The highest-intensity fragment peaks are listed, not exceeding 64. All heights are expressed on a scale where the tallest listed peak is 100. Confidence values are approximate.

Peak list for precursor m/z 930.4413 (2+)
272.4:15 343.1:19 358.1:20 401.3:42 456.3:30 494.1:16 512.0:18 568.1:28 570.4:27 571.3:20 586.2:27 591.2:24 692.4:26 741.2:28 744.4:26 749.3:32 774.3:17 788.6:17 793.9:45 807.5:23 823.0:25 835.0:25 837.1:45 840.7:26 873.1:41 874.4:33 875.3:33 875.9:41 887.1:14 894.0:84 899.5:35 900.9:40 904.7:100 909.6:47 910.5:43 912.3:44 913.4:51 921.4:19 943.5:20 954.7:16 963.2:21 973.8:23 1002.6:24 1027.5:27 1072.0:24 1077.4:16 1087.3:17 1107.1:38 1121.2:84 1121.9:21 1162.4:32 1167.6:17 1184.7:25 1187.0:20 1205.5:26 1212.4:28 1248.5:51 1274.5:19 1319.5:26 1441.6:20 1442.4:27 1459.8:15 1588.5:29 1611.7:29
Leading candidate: INMTC(cam)VNQDNGLVEPR
Reliability: 0.90
Calculated mass: 1858.8666 Da
Precursor error: +0.8 ppm
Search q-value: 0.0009
Protein: UBC core domain-containing protein (KP509_19G012500, A0A8T2SJS8)
Organism: Ceratopteris richardii
Neutral mass: 1858.868 Da
Order not fixed by the main ion series: N2-N7, D9-V13, P15-R16
Assignments: 272.4 (y2), 401.3 (y3), 899.5 (y8), 1027.5 (y9), 874.4 (y15(2+)), 1459.8 (b13), 1588.5 (b14), 943.5 (b8-H2O), 1441.6 (b13-H2O), 921.4 (precursor-H2O(2+))

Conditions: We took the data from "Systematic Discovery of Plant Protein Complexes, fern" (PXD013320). The specimen is from Ceratopteris richardii. Sample conditions: run type: fraction series; material: frond extract; extract: native extract, size exclusion chromatography. Digestion: trypsin. Run on Orbitrap Fusion. MS2 resolution: low (0.5 m/z tolerance).